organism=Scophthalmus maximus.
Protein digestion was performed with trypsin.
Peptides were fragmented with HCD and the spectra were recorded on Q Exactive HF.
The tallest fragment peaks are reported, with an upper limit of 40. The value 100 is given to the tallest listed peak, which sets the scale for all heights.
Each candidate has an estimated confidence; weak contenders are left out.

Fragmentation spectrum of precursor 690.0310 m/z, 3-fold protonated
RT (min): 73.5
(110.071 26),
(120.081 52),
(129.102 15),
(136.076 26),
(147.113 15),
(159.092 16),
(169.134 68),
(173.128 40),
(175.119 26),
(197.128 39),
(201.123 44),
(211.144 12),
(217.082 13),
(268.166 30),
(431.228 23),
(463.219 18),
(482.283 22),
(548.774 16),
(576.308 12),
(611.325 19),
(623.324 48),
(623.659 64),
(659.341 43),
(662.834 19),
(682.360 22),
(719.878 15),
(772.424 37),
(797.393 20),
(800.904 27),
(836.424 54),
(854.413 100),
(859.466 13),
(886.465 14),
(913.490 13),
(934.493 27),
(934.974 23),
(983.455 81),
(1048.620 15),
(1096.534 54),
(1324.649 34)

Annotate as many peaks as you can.
110.07 imm(H), 136.08 imm(Y), 169.13 int. PV-28, 173.13 a2, 175.12 y1, 197.13 int. PV, 201.12 b2, 268.17 int. PVA, 431.23 int. PVAY, 463.22 int. AYID, 482.28 y4, 548.77 y10^2, 611.33 y5, 623.32 y17^3, 623.66 y17^3+i, 659.34 int. PVAYID, 662.83 y12^2, 682.36 y6, 797.39 y7, 800.90 y14^2, 836.42 y15^2, 854.41 y8, 859.47 b8, 934.49 y17^2, 983.46 y9, 1096.53 y10, 1324.65 y12

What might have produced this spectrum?
ISPVAYIDILEGDAEGHIR (confidence 99%)